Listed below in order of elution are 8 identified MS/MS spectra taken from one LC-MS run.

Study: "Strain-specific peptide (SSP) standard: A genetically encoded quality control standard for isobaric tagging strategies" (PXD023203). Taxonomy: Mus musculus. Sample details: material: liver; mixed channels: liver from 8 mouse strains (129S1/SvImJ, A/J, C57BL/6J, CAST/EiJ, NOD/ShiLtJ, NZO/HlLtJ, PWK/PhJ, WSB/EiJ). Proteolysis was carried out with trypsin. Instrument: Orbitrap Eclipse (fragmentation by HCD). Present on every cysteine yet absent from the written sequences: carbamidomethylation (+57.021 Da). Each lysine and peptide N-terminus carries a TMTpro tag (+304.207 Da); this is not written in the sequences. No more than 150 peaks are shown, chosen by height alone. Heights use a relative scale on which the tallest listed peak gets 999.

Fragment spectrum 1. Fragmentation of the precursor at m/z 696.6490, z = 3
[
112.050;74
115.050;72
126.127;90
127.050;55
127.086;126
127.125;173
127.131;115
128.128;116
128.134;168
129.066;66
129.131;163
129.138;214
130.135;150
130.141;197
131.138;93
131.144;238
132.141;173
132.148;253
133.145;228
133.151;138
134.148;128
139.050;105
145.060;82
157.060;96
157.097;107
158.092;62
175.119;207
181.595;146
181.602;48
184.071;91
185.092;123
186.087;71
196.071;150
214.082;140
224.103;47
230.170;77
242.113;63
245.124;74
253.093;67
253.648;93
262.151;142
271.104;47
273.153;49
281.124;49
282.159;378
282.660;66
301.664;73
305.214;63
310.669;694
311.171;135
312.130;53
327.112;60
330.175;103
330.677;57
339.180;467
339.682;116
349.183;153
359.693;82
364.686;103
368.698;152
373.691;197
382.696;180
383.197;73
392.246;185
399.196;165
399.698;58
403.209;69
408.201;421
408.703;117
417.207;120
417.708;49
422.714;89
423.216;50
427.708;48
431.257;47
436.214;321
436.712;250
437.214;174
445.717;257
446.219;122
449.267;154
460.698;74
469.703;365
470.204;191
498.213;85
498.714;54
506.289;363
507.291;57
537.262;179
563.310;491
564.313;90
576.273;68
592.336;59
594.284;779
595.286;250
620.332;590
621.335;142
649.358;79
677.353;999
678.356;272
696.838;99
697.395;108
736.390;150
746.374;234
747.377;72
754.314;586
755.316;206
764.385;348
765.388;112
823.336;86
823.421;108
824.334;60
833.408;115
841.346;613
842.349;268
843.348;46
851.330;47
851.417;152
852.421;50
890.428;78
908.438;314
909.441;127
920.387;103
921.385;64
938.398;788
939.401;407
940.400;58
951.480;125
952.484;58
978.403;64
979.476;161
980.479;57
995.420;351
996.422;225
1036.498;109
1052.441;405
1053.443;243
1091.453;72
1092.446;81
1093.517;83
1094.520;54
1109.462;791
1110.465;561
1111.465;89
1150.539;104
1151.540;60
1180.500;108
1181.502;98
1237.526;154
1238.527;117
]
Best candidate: SGGGGGSSGAGGGPSCGTSSSR
Reliability: firm
Next best: none
What each peak is: [(115.050, "int GG"), (126.127, "reporter"), (127.050, "int GS-H2O"), (127.125, "reporter"), (127.131, "reporter"), (128.128, "reporter"), (128.134, "reporter"), (129.066, "int GA"), (129.131, "reporter"), (129.138, "reporter"), (130.135, "reporter"), (130.141, "reporter"), (131.138, "reporter"), (131.144, "reporter"), (132.141, "reporter"), (132.148, "reporter"), (133.145, "reporter"), (133.151, "reporter"), (134.148, "reporter"), (145.060, "int GS"), (157.097, "int PS-CO"), (158.092, "y1-NH3"), (175.119, "y1"), (185.092, "int PS"), (186.087, "int GAG"), (224.103, "int GPS-H2O"), (242.113, "int GPS"), (245.124, "y2-NH3"), (262.151, "y2"), (305.214, "cleaved tag"), (349.183, "y3"), (392.246, "b1"), (431.257, "b2-H2O"), (436.214, "y4"), (437.214, "y4 isotope"), (449.267, "b2"), (460.698, "y9-H2O++"), (469.703, "y9++"), (470.204, "y9++ isotope"), (498.213, "y10++"), (498.714, "y10++ isotope"), (506.289, "b3"), (507.291, "b3 isotope"), (537.262, "y5"), (563.310, "b4"), (564.313, "b4 isotope"), (576.273, "y6-H2O"), (592.336, "a5"), (594.284, "y6"), (595.286, "y6 isotope"), (620.332, "b5"), (621.335, "b5 isotope"), (649.358, "a6"), (677.353, "b6"), (678.356, "b6 isotope"), (736.390, "a7"), (746.374, "b7-H2O"), (747.377, "b7-H2O isotope"), (754.314, "y7"), (755.316, "y7 isotope"), (764.385, "b7"), (765.388, "b7 isotope"), (823.336, "y8-H2O"), (823.421, "a8"), (824.334, "y8-H2O isotope"), (833.408, "b8-H2O"), (841.346, "y8"), (842.349, "y8 isotope"), (843.348, "y8 2nd isotope"), (851.417, "b8"), (852.421, "b8 isotope"), (890.428, "b9-H2O"), (908.438, "b9"), (909.441, "b9 isotope"), (920.387, "y9-H2O"), (921.385, "y9-H2O isotope"), (938.398, "y9"), (939.401, "y9 isotope"), (940.400, "y9 2nd isotope"), (951.480, "a10"), (952.484, "a10 isotope"), (979.476, "b10"), (980.479, "b10 isotope"), (995.420, "y10"), (996.422, "y10 isotope"), (1036.498, "b11"), (1052.441, "y11"), (1053.443, "y11 isotope"), (1091.453, "y12-H2O"), (1092.446, "y12-NH3"), (1093.517, "b12"), (1094.520, "b12 isotope"), (1109.462, "y12"), (1110.465, "y12 isotope"), (1111.465, "y12 2nd isotope"), (1150.539, "b13"), (1151.540, "b13 isotope"), (1180.500, "y13"), (1181.502, "y13 isotope"), (1237.526, "y14"), (1238.527, "y14 isotope")]

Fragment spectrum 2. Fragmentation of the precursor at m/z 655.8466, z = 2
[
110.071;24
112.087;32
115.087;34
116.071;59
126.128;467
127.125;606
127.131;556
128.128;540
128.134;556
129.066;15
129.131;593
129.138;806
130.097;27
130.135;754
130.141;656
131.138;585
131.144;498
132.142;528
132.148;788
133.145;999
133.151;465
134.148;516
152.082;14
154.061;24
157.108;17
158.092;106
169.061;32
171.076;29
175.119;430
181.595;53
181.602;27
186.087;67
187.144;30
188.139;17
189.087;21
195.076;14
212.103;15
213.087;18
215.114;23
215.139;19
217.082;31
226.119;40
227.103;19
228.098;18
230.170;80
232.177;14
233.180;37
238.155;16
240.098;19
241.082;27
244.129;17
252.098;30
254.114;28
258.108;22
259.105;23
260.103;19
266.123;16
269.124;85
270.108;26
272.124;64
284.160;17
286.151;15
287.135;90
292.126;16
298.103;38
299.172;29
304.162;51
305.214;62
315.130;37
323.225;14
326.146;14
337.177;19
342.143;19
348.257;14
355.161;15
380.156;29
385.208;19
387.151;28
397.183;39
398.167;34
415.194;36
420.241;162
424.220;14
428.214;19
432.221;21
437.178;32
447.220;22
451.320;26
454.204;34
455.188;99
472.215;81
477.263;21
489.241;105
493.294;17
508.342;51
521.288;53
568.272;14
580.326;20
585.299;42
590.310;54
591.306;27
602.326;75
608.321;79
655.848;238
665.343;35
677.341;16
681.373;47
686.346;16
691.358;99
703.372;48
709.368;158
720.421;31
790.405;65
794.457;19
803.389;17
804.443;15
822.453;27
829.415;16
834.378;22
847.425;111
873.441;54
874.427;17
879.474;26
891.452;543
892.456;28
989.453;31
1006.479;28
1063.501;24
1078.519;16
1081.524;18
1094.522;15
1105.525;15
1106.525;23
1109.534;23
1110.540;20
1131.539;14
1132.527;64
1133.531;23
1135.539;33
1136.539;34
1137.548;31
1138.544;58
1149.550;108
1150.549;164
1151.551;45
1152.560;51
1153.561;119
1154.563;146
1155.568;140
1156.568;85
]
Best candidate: DTSTIGQER
Reliability: firm
Next best: none
What each peak is: [(112.087, "immonium R-NH3"), (126.128, "reporter"), (127.125, "reporter"), (127.131, "reporter"), (128.128, "reporter"), (128.134, "reporter"), (129.131, "reporter"), (129.138, "reporter"), (130.135, "reporter"), (130.141, "reporter"), (131.138, "reporter"), (131.144, "reporter"), (132.142, "reporter"), (132.148, "reporter"), (133.145, "reporter"), (133.151, "reporter"), (134.148, "reporter"), (157.108, "y1-H2O"), (158.092, "y1-NH3"), (171.076, "int TS-H2O"), (175.119, "y1"), (186.087, "int GQ"), (187.144, "int TI-CO"), (189.087, "int TS"), (215.139, "int TI"), (240.098, "int QE-H2O"), (258.108, "int QE"), (286.151, "y2-H2O"), (287.135, "y2-NH3"), (299.172, "int IGQ"), (304.162, "y2"), (305.214, "cleaved tag"), (315.130, "int GQE"), (415.194, "y3-NH3"), (420.241, "b1"), (428.214, "int IGQE"), (432.221, "y3"), (472.215, "y4-NH3"), (489.241, "y4"), (493.294, "a2"), (521.288, "b2"), (580.326, "a3"), (585.299, "y5-NH3"), (590.310, "b3-H2O"), (602.326, "y5"), (608.321, "b3"), (655.848, "parent++"), (681.373, "a4"), (686.346, "y6-NH3"), (691.358, "b4-H2O"), (703.372, "y6"), (709.368, "b4"), (790.405, "y7"), (794.457, "a5"), (804.443, "b5-H2O"), (822.453, "b5"), (873.441, "y8-H2O"), (874.427, "y8-NH3"), (879.474, "b6"), (891.452, "y8"), (892.456, "y8 isotope")]

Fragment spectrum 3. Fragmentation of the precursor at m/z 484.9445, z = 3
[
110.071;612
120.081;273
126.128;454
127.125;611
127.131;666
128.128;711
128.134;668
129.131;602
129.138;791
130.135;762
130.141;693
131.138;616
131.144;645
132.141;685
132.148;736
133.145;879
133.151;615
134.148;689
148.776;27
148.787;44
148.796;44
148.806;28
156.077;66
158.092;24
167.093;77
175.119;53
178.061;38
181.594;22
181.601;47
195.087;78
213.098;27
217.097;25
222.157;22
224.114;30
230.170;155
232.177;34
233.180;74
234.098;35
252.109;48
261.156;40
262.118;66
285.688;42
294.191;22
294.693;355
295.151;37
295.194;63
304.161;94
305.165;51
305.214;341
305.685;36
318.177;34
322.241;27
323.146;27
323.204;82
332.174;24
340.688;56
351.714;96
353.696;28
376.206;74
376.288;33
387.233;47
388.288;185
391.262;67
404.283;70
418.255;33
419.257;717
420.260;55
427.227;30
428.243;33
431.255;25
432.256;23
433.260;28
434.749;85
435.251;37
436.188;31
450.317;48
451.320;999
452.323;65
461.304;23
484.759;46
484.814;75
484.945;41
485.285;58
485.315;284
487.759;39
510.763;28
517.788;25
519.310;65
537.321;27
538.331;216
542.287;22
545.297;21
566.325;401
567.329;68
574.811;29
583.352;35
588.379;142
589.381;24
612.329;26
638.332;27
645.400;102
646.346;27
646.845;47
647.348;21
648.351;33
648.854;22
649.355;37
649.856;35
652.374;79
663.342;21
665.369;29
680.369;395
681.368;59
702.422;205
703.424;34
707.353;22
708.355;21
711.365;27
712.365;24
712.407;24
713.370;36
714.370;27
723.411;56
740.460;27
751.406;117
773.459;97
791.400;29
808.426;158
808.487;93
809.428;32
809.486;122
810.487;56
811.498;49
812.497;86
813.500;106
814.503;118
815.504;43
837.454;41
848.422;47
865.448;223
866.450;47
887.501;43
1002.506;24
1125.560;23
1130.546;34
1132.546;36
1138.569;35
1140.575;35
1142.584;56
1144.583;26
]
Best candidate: NFNAGGHK
Reliability: firm
Next best: none
What each peak is: [(110.071, "immonium H"), (120.081, "immonium F"), (126.128, "reporter"), (127.125, "reporter"), (127.131, "reporter"), (128.128, "reporter"), (128.134, "reporter"), (129.131, "reporter"), (129.138, "reporter"), (130.135, "reporter"), (130.141, "reporter"), (131.138, "reporter"), (131.144, "reporter"), (132.141, "reporter"), (132.148, "reporter"), (133.145, "reporter"), (133.151, "reporter"), (134.148, "reporter"), (167.093, "int GH-CO"), (195.087, "int GH"), (252.109, "int GGH"), (262.118, "int FN"), (294.693, "y2++"), (295.194, "y2++ isotope"), (305.214, "cleaved tag"), (323.146, "int AGGH"), (323.204, "y3++"), (351.714, "y4++"), (387.233, "y5++"), (391.262, "a1"), (419.257, "b1"), (420.260, "b1 isotope"), (451.320, "y1"), (452.323, "y1 isotope"), (484.945, "parent+++"), (517.788, "y7++"), (538.331, "a2"), (566.325, "b2"), (567.329, "b2 isotope"), (588.379, "y2"), (589.381, "y2 isotope"), (645.400, "y3"), (652.374, "a3"), (663.342, "b3-NH3"), (680.369, "b3"), (681.368, "b3 isotope"), (702.422, "y4"), (703.424, "y4 isotope"), (723.411, "a4"), (751.406, "b4"), (773.459, "y5"), (791.400, "b5-NH3"), (808.426, "b5"), (809.428, "b5 isotope"), (837.454, "a6"), (848.422, "b6-NH3"), (865.448, "b6"), (866.450, "b6 isotope"), (887.501, "y6"), (1002.506, "b7")]

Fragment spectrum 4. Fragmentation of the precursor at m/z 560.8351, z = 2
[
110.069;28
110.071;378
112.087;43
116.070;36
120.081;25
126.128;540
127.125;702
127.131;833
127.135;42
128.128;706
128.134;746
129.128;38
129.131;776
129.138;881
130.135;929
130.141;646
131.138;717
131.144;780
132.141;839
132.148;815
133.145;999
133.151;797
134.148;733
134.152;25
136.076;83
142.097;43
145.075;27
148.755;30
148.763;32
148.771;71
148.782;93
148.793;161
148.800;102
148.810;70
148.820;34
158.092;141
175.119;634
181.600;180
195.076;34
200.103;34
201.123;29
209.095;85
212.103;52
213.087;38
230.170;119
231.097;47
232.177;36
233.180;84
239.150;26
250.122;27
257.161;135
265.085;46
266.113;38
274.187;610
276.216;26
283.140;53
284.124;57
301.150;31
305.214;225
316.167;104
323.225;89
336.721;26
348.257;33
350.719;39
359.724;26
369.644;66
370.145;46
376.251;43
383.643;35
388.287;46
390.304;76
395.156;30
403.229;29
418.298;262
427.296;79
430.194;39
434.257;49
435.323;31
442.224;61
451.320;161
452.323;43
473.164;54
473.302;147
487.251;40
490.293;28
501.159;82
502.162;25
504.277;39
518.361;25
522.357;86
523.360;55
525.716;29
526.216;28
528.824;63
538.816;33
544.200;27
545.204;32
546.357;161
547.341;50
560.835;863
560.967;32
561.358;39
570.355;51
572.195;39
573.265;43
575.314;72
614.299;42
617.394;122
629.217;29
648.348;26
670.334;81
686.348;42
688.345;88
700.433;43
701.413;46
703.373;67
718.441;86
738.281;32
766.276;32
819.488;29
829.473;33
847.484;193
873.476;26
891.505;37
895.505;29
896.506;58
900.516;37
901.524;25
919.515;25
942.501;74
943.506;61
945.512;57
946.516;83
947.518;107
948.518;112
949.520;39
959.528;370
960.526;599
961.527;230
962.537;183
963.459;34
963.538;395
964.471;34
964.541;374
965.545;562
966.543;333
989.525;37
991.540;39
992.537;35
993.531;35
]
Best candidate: LQATEVR
Reliability: firm
Next best: none
What each peak is: [(112.087, "immonium R-NH3"), (126.128, "reporter"), (127.125, "reporter"), (127.131, "reporter"), (127.135, "reporter"), (128.128, "reporter"), (128.134, "reporter"), (129.128, "reporter"), (129.131, "reporter"), (129.138, "reporter"), (130.135, "reporter"), (130.141, "reporter"), (131.138, "reporter"), (131.144, "reporter"), (132.141, "reporter"), (132.148, "reporter"), (133.145, "reporter"), (133.151, "reporter"), (134.148, "reporter"), (134.152, "reporter"), (158.092, "y1-NH3"), (175.119, "y1"), (257.161, "y2-NH3"), (274.187, "y2"), (283.140, "int QAT-H2O"), (301.150, "int QAT"), (305.214, "cleaved tag"), (390.304, "a1"), (403.229, "y3"), (418.298, "b1"), (430.194, "int QATE"), (487.251, "y4-NH3"), (504.277, "y4"), (518.361, "a2"), (546.357, "b2"), (560.835, "parent++"), (575.314, "y5"), (617.394, "b3"), (686.348, "y6-NH3"), (700.433, "b4-H2O"), (701.413, "b4-NH3"), (703.373, "y6"), (718.441, "b4"), (819.488, "a5"), (829.473, "b5-H2O"), (847.484, "b5")]

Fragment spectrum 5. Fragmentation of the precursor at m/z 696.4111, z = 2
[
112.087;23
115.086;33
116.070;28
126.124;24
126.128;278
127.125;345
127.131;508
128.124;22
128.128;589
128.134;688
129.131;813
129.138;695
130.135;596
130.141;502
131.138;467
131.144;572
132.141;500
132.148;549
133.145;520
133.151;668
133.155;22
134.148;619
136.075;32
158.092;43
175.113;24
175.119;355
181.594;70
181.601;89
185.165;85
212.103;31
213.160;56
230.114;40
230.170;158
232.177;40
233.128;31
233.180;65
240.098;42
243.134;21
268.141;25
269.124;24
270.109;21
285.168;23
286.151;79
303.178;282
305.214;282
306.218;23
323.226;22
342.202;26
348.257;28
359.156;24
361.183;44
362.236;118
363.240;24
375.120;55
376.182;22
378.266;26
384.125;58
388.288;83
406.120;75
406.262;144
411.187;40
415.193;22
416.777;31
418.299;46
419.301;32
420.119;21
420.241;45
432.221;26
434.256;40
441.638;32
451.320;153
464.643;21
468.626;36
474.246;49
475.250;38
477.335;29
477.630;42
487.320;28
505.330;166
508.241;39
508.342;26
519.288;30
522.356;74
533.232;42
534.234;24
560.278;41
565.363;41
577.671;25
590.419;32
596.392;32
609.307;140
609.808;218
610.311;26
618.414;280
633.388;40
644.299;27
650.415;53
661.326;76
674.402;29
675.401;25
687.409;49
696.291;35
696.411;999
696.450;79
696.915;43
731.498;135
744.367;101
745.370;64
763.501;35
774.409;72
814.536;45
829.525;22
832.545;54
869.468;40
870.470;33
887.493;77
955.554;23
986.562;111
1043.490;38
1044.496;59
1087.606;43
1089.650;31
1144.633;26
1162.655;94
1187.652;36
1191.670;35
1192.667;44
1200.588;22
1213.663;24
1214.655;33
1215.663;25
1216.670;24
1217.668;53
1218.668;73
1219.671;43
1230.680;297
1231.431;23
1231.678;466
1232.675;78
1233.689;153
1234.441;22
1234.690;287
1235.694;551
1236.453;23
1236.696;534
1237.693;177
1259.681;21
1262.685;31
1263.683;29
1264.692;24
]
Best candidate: TVIITQEQR
Reliability: firm
Next best: none
What each peak is: [(112.087, "immonium R-NH3"), (126.124, "reporter"), (126.128, "reporter"), (127.125, "reporter"), (127.131, "reporter"), (128.124, "reporter"), (128.128, "reporter"), (128.134, "reporter"), (129.131, "reporter"), (129.138, "reporter"), (130.135, "reporter"), (130.141, "reporter"), (131.138, "reporter"), (131.144, "reporter"), (132.141, "reporter"), (132.148, "reporter"), (133.145, "reporter"), (133.151, "reporter"), (133.155, "reporter"), (134.148, "reporter"), (158.092, "y1-NH3"), (175.119, "y1"), (285.168, "y2-H2O"), (286.151, "y2-NH3"), (303.178, "y2"), (305.214, "cleaved tag"), (306.218, "cleaved tag isotope"), (359.156, "int TQE"), (378.266, "a1"), (406.262, "b1"), (415.193, "y3-NH3"), (432.221, "y3"), (477.335, "a2"), (487.320, "b2-H2O"), (505.330, "b2"), (560.278, "y4"), (590.419, "a3"), (618.414, "b3"), (644.299, "y5-NH3"), (661.326, "y5"), (687.409, "parent-H2O++"), (696.411, "parent++"), (696.915, "parent++ isotope"), (731.498, "b4"), (774.409, "y6"), (814.536, "b5-H2O"), (832.545, "b5"), (887.493, "y7"), (986.562, "y8"), (1089.650, "b7")]

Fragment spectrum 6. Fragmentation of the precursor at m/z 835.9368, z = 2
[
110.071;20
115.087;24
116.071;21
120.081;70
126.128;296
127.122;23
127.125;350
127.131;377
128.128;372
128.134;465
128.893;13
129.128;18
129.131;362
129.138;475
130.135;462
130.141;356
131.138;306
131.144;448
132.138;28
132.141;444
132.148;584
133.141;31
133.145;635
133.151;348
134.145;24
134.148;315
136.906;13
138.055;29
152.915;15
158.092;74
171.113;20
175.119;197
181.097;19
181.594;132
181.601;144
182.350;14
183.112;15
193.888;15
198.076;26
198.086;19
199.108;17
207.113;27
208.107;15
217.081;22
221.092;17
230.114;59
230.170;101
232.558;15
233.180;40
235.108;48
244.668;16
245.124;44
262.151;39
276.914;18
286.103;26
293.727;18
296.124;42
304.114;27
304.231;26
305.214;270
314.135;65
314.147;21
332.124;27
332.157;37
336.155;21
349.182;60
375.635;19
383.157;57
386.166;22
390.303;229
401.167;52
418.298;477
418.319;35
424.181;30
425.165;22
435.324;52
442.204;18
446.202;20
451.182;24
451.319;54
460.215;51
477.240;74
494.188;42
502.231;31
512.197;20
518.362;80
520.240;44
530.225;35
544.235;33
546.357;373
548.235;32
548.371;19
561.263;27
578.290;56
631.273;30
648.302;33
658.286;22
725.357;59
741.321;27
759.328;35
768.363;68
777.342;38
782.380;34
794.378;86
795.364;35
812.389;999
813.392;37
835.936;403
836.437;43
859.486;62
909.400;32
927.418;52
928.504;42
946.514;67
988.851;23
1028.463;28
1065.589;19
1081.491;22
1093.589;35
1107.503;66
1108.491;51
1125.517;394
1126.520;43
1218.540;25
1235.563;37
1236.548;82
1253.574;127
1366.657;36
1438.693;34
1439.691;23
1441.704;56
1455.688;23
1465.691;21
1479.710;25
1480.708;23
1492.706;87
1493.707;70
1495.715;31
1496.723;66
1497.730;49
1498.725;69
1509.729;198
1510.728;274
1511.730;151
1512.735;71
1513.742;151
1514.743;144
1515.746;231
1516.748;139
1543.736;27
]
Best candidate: LQPTDSFTQSSR
Reliability: firm
Next best: none
What each peak is: [(120.081, "immonium F"), (126.128, "reporter"), (127.122, "reporter"), (127.125, "reporter"), (127.131, "reporter"), (128.128, "reporter"), (128.134, "reporter"), (129.128, "reporter"), (129.131, "reporter"), (129.138, "reporter"), (130.135, "reporter"), (130.141, "reporter"), (131.138, "reporter"), (131.144, "reporter"), (132.138, "reporter"), (132.141, "reporter"), (132.148, "reporter"), (133.141, "reporter"), (133.145, "reporter"), (133.151, "reporter"), (134.145, "reporter"), (134.148, "reporter"), (158.092, "y1-NH3"), (171.113, "int PT-CO"), (175.119, "y1"), (181.097, "int PT-H2O"), (199.108, "int PT"), (207.113, "int SF-CO"), (217.081, "int TD"), (230.114, "int TQ"), (235.108, "int SF"), (245.124, "y2-NH3"), (262.151, "y2"), (286.103, "int TDS-H2O"), (296.124, "int PTD-H2O"), (304.114, "int TDS"), (305.214, "cleaved tag"), (314.135, "int PTD"), (332.157, "y3-NH3"), (336.155, "int SFT"), (349.182, "y3"), (390.303, "a1"), (401.167, "int PTDS"), (418.298, "b1"), (451.182, "int TDSF"), (460.215, "y4-NH3"), (477.240, "y4"), (518.362, "a2"), (546.357, "b2"), (548.235, "int PTDSF"), (561.263, "y5-NH3"), (578.290, "y5"), (725.357, "y6"), (794.378, "y7-H2O"), (795.364, "y7-NH3"), (812.389, "y7"), (813.392, "y7 isotope"), (835.936, "parent++"), (836.437, "parent++ isotope"), (859.486, "b5"), (909.400, "y8-H2O"), (927.418, "y8"), (928.504, "b6-H2O"), (946.514, "b6"), (1028.463, "y9"), (1065.589, "a7"), (1093.589, "b7"), (1107.503, "y10-H2O"), (1108.491, "y10-NH3"), (1125.517, "y10"), (1126.520, "y10 isotope"), (1235.563, "y11-H2O"), (1236.548, "y11-NH3"), (1253.574, "y11")]

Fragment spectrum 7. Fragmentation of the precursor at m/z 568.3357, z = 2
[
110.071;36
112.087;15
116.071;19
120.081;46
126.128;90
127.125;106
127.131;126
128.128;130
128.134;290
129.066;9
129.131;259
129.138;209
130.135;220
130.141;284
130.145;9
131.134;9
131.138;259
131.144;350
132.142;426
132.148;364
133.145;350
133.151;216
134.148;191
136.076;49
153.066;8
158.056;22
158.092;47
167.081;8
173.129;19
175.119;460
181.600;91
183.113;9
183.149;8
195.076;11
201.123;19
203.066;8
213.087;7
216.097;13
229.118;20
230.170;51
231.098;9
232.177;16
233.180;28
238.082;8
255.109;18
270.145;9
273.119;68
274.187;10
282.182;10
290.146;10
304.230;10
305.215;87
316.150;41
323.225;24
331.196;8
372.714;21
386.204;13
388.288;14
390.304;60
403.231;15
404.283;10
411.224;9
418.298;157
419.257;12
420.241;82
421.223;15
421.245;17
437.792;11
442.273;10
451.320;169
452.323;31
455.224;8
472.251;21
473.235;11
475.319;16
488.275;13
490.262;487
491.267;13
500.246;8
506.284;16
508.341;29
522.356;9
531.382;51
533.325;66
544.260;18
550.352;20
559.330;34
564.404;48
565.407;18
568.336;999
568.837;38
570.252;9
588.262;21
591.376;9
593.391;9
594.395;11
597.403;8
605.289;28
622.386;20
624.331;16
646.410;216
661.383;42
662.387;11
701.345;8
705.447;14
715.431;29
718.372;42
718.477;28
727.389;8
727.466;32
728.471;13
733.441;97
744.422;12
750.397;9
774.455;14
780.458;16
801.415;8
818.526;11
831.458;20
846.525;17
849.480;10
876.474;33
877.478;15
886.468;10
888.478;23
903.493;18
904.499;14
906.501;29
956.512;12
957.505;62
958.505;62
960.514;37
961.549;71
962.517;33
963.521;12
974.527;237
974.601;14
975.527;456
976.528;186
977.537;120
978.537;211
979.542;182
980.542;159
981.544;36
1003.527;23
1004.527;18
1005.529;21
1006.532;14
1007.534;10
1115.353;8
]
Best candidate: ILDSLDR
Reliability: firm
Next best: none
What each peak is: [(112.087, "immonium R-NH3"), (126.128, "reporter"), (127.125, "reporter"), (127.131, "reporter"), (128.128, "reporter"), (128.134, "reporter"), (129.131, "reporter"), (129.138, "reporter"), (130.135, "reporter"), (130.141, "reporter"), (130.145, "reporter"), (131.134, "reporter"), (131.138, "reporter"), (131.144, "reporter"), (132.142, "reporter"), (132.148, "reporter"), (133.145, "reporter"), (133.151, "reporter"), (134.148, "reporter"), (158.092, "y1-NH3"), (173.129, "int SL-CO"), (175.119, "y1"), (183.113, "int SL-H2O"), (201.123, "int SL"), (203.066, "int DS"), (229.118, "int LD"), (273.119, "y2-NH3"), (290.146, "y2"), (305.215, "cleaved tag"), (316.150, "int LDS"), (386.204, "y3-NH3"), (390.304, "a1"), (403.231, "y3"), (418.298, "b1"), (472.251, "y4-H2O"), (473.235, "y4-NH3"), (490.262, "y4"), (491.267, "y4 isotope"), (531.382, "b2"), (559.330, "parent-H2O++"), (568.336, "parent++"), (568.837, "parent++ isotope"), (588.262, "y5-NH3"), (605.289, "y5"), (646.410, "b3"), (701.345, "y6-NH3"), (705.447, "a4"), (715.431, "b4-H2O"), (718.372, "y6"), (733.441, "b4"), (818.526, "a5"), (846.525, "b5"), (961.549, "b6")]

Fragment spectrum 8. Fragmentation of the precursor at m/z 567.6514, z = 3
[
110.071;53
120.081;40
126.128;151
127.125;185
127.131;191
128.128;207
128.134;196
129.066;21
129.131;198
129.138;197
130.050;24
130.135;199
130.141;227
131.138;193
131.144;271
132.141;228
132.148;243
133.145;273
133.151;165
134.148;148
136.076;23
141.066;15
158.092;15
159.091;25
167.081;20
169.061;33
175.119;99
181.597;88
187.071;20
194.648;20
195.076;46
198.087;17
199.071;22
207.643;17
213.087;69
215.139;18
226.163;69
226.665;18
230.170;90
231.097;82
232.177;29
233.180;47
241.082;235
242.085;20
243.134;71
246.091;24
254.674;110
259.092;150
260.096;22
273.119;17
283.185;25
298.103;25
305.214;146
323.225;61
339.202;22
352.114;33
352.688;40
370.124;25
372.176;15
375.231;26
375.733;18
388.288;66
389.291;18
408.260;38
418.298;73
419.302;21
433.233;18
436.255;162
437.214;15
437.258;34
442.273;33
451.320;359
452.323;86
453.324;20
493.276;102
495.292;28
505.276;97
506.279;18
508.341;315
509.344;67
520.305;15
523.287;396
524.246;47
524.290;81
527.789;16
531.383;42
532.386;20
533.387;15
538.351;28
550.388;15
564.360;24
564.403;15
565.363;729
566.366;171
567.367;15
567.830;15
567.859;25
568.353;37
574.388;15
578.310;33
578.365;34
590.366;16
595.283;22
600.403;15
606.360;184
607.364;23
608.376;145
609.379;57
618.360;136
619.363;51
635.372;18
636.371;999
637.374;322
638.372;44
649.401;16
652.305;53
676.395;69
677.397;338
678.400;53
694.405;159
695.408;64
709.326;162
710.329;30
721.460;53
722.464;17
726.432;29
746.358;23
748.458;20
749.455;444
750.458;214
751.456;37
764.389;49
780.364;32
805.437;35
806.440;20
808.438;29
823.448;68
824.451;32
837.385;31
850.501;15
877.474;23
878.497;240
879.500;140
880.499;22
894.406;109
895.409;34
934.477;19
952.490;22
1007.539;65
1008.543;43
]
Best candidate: MSLIEEEGGK
Reliability: firm
Next best: none
What each peak is: [(126.128, "reporter"), (127.125, "reporter"), (127.131, "reporter"), (128.128, "reporter"), (128.134, "reporter"), (129.131, "reporter"), (129.138, "reporter"), (130.135, "reporter"), (130.141, "reporter"), (131.138, "reporter"), (131.144, "reporter"), (132.141, "reporter"), (132.148, "reporter"), (133.145, "reporter"), (133.151, "reporter"), (134.148, "reporter"), (169.061, "int EG-H2O"), (187.071, "int EG"), (215.139, "int IE-CO"), (226.163, "y1++"), (226.665, "y1++ isotope"), (231.097, "int EE-CO"), (241.082, "int EE-H2O"), (242.085, "int EE-H2O isotope"), (243.134, "int IE"), (254.674, "y2++"), (259.092, "int EE"), (260.096, "int EE isotope"), (283.185, "y3++"), (305.214, "cleaved tag"), (372.176, "int IEE"), (408.260, "a1"), (436.255, "b1"), (437.258, "b1 isotope"), (451.320, "y1"), (452.323, "y1 isotope"), (453.324, "y1 2nd isotope"), (495.292, "a2"), (505.276, "b2-H2O"), (506.279, "b2-H2O isotope"), (508.341, "y2"), (509.344, "y2 isotope"), (523.287, "b2"), (524.290, "b2 isotope"), (565.363, "y3"), (566.366, "y3 isotope"), (567.367, "y3 2nd isotope"), (608.376, "a3"), (609.379, "a3 isotope"), (618.360, "b3-H2O"), (619.363, "b3-H2O isotope"), (636.371, "b3"), (637.374, "b3 isotope"), (638.372, "b3 2nd isotope"), (676.395, "y4-H2O"), (694.405, "y4"), (695.408, "y4 isotope"), (721.460, "a4"), (722.464, "a4 isotope"), (749.455, "b4"), (750.458, "b4 isotope"), (751.456, "b4 2nd isotope"), (805.437, "y5-H2O"), (806.440, "y5-H2O isotope"), (823.448, "y5"), (824.451, "y5 isotope"), (850.501, "a5"), (878.497, "b5"), (879.500, "b5 isotope"), (880.499, "b5 2nd isotope"), (934.477, "y6-H2O"), (952.490, "y6"), (1007.539, "b6"), (1008.543, "b6 isotope")]